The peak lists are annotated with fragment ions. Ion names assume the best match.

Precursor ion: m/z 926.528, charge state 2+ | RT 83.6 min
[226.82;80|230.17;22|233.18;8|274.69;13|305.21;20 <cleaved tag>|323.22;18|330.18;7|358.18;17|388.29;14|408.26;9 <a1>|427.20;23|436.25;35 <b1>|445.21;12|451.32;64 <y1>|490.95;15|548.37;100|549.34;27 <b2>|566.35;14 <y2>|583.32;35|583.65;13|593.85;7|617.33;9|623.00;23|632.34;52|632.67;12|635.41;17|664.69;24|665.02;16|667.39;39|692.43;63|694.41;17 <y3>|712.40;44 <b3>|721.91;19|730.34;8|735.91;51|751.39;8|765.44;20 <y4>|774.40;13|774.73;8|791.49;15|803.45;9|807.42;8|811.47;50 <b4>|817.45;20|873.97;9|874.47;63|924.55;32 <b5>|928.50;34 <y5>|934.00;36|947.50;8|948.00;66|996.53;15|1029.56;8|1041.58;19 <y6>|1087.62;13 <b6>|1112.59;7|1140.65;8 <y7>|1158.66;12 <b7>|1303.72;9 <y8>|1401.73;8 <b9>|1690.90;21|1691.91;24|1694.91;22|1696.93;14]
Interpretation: (tmtpro)-MLYVIYAQDK(tmtpro) (prob. 99%)
PTMs: a TMTpro tag on the N-terminus and a TMTpro tag on K10
Molecular formula: C74[13C]14H140N14[15N]4O22S
Monoisotopic mass: 1851.0461 Da
Share of listed intensity explained: 29%
Cleavages seen: 9 of 9
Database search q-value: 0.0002
Precursor neutral mass: 1851.041 Da

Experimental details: The protease used was trypsin. Mass spectrometer: Orbitrap Fusion Lumos.